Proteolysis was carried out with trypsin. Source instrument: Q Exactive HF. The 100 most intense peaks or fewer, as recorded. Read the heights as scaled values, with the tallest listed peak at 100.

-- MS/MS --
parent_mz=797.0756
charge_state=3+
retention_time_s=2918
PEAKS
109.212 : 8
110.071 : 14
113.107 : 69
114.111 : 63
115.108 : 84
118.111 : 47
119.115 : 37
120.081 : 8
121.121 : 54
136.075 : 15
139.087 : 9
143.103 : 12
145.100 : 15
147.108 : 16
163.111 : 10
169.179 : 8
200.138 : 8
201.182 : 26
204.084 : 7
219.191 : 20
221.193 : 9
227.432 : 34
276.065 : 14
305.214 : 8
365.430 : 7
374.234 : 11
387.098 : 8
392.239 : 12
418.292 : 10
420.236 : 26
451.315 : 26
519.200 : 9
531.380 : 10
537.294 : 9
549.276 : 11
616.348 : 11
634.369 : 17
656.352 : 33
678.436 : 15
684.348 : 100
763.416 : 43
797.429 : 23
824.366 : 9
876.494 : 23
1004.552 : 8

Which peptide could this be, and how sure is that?
[iTRAQ8plex]-DLTEIQC[Carbamidomethyl]DMSDVNLK[iTRAQ8plex]
Match confidence: very high, 99%

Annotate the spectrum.
451.315 y1 | 678.436 y3 | 420.236 b1 | 634.369 b3 | 763.416 b4 | 876.494 b5 | 1004.552 b6 | 392.239 a1 | 305.214 intact tag | 113.107 reporter | 114.111 reporter | 115.108 reporter | 118.111 reporter | 119.115 reporter | 121.121 reporter

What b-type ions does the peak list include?
b1, b3, b4, b5 and b6.

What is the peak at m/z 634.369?
It is b3 at m/z 634.369: the first 3 residues (DLT), charge 1+.

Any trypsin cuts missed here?
None.

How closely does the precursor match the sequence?
The calculated m/z equals 797.0782; accordingly, the error equals -3.2 ppm.